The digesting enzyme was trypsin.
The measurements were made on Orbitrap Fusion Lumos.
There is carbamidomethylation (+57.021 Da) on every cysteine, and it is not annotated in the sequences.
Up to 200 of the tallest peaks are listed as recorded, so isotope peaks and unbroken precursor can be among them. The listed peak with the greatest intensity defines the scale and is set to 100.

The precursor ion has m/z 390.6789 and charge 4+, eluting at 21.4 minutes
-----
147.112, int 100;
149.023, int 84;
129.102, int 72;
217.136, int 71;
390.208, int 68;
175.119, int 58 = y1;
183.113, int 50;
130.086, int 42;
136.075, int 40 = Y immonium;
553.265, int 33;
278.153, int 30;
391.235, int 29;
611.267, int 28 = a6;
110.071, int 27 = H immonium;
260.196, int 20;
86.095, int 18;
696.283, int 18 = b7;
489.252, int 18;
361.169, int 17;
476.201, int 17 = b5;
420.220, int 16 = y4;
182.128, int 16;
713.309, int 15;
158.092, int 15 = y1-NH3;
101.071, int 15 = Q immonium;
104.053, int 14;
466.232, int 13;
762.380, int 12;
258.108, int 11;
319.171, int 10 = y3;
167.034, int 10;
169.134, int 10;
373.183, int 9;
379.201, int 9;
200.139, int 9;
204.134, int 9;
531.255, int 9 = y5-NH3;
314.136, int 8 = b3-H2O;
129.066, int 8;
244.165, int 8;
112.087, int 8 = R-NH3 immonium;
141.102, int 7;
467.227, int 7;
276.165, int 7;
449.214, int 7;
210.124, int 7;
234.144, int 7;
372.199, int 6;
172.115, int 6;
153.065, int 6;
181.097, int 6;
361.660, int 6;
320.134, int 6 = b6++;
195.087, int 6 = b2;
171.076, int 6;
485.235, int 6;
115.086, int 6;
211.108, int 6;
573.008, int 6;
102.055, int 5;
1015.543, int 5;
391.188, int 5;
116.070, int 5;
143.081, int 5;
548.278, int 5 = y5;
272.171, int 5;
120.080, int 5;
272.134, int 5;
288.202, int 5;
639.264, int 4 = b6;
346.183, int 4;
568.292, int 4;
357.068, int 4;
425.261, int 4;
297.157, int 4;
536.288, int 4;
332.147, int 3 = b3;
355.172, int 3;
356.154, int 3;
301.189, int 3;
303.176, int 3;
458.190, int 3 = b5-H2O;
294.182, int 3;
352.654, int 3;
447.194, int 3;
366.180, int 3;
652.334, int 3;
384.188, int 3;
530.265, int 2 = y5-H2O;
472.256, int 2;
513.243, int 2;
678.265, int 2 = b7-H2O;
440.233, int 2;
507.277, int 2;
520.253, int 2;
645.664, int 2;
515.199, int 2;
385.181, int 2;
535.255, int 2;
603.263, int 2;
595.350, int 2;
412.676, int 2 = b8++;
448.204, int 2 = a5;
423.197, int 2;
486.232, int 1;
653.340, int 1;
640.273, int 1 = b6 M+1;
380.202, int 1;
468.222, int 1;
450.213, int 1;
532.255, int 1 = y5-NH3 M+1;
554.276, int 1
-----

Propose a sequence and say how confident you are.
1. HGHSGYGQSTQTGSR, confident, 99%

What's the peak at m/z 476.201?
The peak at m/z 476.201 is the ion b5, which here means the first 5 residues (HGHSG), charge 1+.

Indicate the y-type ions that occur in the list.
y1, y3, y4 and y5.

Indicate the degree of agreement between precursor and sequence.
Theoretical m/z = 390.6791, thus error = -0.5 ppm.